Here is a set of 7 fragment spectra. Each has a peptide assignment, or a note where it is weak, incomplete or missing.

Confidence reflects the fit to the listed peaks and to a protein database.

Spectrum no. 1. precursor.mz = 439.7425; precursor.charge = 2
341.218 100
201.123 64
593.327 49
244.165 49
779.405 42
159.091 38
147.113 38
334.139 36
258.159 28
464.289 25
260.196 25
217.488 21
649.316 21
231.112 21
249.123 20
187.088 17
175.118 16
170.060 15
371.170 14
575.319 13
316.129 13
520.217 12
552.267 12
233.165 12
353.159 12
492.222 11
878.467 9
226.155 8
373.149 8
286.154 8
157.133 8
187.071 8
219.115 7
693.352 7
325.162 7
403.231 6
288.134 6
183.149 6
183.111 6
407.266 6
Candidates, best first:
1) VWEGFIK (98%)
Modified residues: none | Mass error: +0.7 ppm | Protein's organism: Homo sapiens
Identified fragments:
mz,ion
147.113,y1
260.196,y2
407.266,y3
464.289,y4
593.327,y5
779.405,y6
286.154,b2
575.319,y5-H2O
258.159,a2
316.129,internal EGF-H2O
334.139,internal EGF
373.149,internal WEG
520.217,internal WEGF
159.091,imm(W)

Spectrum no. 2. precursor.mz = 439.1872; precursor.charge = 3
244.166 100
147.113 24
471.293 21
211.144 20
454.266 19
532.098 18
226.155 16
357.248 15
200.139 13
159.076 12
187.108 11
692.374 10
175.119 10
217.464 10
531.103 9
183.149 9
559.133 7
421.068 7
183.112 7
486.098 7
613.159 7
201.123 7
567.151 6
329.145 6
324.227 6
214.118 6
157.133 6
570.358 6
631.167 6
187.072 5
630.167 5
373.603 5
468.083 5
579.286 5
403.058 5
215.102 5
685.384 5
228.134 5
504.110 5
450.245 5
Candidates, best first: unknown

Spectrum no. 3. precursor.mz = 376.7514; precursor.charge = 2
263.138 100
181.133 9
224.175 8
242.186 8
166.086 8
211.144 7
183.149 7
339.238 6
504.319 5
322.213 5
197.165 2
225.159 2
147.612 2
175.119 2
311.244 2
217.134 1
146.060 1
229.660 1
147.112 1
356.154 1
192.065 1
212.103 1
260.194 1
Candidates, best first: unknown

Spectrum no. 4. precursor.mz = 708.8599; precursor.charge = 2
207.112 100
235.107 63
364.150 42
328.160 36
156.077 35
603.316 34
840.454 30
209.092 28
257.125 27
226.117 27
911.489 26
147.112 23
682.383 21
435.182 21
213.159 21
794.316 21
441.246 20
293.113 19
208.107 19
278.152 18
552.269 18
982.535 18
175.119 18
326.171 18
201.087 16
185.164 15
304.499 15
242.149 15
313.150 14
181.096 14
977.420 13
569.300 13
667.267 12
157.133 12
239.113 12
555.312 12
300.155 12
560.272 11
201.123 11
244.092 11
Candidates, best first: unassigned

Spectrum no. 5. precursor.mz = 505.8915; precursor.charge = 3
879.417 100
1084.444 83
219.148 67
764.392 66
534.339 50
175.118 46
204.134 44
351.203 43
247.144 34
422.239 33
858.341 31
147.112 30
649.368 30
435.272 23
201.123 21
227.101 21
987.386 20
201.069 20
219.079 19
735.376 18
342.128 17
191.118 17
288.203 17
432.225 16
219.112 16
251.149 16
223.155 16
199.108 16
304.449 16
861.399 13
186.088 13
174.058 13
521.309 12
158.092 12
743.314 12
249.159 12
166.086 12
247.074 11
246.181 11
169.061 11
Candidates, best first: no peptide assigned

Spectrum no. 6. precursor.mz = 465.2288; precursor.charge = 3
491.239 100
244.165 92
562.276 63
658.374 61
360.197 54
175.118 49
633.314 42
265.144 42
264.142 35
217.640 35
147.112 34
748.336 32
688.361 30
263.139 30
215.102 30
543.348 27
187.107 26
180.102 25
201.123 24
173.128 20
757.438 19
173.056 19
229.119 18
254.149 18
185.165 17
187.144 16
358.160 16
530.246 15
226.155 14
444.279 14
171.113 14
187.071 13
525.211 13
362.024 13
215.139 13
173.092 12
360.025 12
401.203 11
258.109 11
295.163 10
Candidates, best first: none found

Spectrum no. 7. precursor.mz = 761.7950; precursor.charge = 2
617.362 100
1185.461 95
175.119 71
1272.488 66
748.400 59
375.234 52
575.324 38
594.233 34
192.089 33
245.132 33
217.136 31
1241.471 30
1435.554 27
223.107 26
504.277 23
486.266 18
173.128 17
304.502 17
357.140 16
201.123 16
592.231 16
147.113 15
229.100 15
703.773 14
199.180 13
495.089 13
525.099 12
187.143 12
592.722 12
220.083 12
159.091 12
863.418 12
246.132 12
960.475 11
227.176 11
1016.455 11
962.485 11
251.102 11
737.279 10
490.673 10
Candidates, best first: no confident match

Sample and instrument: Sample source (organism): Homo sapiens. The study tests a T2A self-cleaving peptide and a non-cleavable mutant as matched controls for TurboID proximity labeling, so that the protein of interest is present in both experimental and control setups. It is applied to find interactors of the glucocorticoid receptor and the SARS-CoV-2 nucleocapsid and NSP7 proteins in doxycycline-inducible human cells. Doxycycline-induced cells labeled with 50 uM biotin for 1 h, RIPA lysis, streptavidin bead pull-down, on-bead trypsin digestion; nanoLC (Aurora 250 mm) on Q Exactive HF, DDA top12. Proteolysis: trypsin. Note that the instrument was Q Exactive HF. Charge deconvolution was applied to those fragments whose charge was readable.